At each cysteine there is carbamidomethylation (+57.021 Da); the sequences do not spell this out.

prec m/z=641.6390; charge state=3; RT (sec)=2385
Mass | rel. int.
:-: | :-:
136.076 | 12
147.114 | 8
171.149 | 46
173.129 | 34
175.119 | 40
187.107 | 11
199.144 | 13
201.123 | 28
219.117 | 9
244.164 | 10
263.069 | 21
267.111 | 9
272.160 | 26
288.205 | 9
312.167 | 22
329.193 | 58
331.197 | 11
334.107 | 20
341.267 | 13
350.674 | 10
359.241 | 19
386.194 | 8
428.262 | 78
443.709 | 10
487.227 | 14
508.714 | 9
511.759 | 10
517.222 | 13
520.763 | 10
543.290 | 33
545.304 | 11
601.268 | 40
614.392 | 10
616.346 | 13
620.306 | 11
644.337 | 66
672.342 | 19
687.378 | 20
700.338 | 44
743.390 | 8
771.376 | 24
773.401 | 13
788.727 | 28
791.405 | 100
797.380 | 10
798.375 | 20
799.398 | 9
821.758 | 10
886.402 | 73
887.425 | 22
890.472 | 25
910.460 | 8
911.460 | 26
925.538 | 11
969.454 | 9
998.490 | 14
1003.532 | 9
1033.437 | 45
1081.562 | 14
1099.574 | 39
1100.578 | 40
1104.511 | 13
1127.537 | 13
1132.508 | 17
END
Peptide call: RTNDNVADM[+15.9949]VFTDVPGR
Confidence in the match: high
Matched intensity: 57% | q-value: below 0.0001 | Organism: Frankia alni | Precursor neutral mass: 1921.895 Da
Peak labels:
y1+	175.119
DM[+15.9949] internal	263.069
y3-NH3+	312.167
y3+	329.193
ADM[+15.9949] internal	334.107
b6++	350.674
b7++	386.194
y4+	428.262
b8++	443.709
b4+	487.227
b9-NH3++	508.714
b9++	517.222
y5+	543.290
b5+	601.268
prec-CH4SO+++	620.306
y6+	644.337
a6+	672.342
b6+	700.338
b7+	771.376
y7-H2O+	773.401
y7+	791.405
b8+	886.402
y8+	890.472
b9+	1033.437
a10+	1104.511
b10+	1132.508

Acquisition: Biological source: Frankia alni ACN14a. Sample conditions: strain: ACN14a. Digestion: trypsin. Mass spectrometer: Q Exactive.